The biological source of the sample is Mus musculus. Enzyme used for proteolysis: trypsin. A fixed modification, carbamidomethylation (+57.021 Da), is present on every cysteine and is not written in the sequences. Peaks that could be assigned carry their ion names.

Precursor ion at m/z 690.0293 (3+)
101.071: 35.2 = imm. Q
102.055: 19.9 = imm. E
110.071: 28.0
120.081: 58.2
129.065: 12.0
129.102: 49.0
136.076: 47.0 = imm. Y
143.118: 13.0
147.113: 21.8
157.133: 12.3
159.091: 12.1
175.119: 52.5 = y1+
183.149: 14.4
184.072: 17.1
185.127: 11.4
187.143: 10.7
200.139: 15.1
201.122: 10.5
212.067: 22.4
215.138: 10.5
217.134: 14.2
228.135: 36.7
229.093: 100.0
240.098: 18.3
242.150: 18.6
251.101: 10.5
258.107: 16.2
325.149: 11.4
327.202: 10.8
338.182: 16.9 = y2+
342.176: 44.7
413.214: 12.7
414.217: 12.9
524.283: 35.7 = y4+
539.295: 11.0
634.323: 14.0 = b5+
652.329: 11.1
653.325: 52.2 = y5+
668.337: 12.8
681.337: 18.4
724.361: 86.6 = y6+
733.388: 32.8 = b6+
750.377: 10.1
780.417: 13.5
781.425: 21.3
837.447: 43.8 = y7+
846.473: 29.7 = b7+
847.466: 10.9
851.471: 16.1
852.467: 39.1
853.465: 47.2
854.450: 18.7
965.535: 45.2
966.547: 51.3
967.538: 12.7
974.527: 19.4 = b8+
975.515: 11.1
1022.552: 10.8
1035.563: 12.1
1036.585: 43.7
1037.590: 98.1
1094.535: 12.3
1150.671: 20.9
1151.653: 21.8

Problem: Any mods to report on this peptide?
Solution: No, nothing to report.

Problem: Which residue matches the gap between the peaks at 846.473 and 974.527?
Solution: Observed 128.054, residue mass 128.059, matched to glutamine (Q).

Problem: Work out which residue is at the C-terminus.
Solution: Arginine, written R.

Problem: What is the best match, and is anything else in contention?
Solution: {"KYVQDVLQEQLAESVYR": "99%"}

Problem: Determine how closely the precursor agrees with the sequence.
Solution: Referenced to the computed m/z of 690.0285, the error is +1.2 ppm.